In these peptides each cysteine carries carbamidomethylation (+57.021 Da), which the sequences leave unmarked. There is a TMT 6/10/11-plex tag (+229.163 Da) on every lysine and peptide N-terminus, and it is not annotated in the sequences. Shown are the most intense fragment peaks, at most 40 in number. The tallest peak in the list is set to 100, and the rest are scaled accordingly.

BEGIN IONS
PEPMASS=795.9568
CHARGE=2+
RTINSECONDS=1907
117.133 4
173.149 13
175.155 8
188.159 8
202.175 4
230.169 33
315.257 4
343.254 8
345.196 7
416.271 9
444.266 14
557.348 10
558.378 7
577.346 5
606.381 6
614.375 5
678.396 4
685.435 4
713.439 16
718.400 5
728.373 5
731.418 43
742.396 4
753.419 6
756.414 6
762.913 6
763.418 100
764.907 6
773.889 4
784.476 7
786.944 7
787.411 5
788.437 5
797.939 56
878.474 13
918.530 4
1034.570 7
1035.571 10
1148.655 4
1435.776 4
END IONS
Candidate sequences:
- DVIGVAETGSGK	99%
Elemental formula: C63[13C]8H121N15[15N]2O23 | Theoretical neutral mass: 1589.9030 Da | Measured neutral mass: 1589.899 Da | Residues whose order the peaks leave open: G9-K12
Peak identities:
ion	m/z
cleaved tag	230.169
b5	713.439
b2	444.266
y7	878.474
b3	557.348
a2	416.271
b1	345.196
p-H2O^2+	786.944
y9	1034.570
b6	784.476
b4	614.375
y4	577.346
y5	678.396

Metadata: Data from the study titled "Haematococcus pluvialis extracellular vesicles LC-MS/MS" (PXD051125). Experimental condition: organism: Haematococcus pluvialis; material: extracellular vesicles from culture medium; treatment: high light (350 µmol/m2/s) and sodium acetate (45 mM) stress; extract: exosome protein extraction kit, tryptic peptides; method: TMT labelling, HPLC fractionation, LC-MS/MS. Digestion was done with trypsin.